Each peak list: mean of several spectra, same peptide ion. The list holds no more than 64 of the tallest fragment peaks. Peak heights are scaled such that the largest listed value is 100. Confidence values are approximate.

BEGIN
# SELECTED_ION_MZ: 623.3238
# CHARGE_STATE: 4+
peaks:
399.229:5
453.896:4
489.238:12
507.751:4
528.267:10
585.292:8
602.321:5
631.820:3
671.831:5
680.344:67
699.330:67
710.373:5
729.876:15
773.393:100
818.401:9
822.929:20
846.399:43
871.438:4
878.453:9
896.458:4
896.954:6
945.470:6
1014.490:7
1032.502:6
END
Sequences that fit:
- RIEEGNFVSVPLRDEFLENAR, 99%
Modified residues: none | Calculated monoisotopic mass: 2489.2663 Da | Matched intensity: 97%
Annotation: 489.238: y4, 602.321: y5 +L, 631.820: y10 2+, 680.344: y11 2+ +P, 453.896: y11 3+, 729.876: y12 2+ +V, 773.393: y13 2+ +S, 822.929: y14 2+ +V, 896.458: y15 2+ +F, 399.229: b3 +RIE, 528.267: b4 +E, 585.292: b5 +G, 699.330: b6 +N, 846.399: b7 +F, 945.470: b8 +V, 1032.502: b9 +S, 871.438: b15 2+, 671.831: y11-NH3 2+, 1014.490: b9-H2O, 507.751: b9-H2O 2+, 818.401: a7, 896.954: y15 2+ isotope

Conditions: Species of origin: Zea mays. Peptide fragmentation: CID.